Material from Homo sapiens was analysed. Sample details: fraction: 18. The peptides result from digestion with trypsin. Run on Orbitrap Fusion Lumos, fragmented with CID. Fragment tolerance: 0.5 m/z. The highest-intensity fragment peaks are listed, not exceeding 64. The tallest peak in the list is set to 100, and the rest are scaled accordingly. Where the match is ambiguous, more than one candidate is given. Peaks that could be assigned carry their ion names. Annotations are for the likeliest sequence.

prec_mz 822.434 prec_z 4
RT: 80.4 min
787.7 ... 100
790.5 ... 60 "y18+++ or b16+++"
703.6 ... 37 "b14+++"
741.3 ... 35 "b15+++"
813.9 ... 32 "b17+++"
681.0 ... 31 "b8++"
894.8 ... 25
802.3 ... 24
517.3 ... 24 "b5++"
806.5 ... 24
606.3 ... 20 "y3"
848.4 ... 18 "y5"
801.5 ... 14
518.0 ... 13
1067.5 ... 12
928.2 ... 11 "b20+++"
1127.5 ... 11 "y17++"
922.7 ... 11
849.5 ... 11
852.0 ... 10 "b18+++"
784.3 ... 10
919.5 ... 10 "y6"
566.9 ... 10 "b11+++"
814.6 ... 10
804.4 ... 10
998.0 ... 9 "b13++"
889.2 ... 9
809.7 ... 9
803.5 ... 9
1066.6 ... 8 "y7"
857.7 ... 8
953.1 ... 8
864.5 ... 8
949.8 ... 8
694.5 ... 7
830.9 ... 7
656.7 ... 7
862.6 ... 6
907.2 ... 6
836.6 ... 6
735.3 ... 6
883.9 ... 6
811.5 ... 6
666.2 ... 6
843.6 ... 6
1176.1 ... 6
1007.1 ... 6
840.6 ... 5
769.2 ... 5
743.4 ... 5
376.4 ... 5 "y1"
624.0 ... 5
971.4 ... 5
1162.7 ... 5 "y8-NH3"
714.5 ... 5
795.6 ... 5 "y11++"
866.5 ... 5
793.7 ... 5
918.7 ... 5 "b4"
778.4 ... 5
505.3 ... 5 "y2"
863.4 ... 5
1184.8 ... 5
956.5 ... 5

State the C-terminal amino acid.
K, that is, lysine.

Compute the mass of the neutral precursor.
3285.707 Da. Working: subtract the proton mass 1.00728 from the m/z, then multiply by 4.

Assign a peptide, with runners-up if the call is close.
1. [TMT6plex]-AIM[Oxidation]K[TMT6plex]DPDDHTVC[Carbamidomethyl]HLLFANQTEK[TMT6plex]	99%

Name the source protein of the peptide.
NADH-cytochrome b5 reductase 3 (CYB5R3, P00387), residues 193 to 214.

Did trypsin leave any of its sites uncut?
1; cleavage was missed after K4.

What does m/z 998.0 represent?
mz=998.0; ion=b13++; description=the first 13 residues (AIMKDPDDHTVCH), charge 2+

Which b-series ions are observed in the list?
b4, b5, b8, b11, b13, b14, b15, b17, b18 and b20.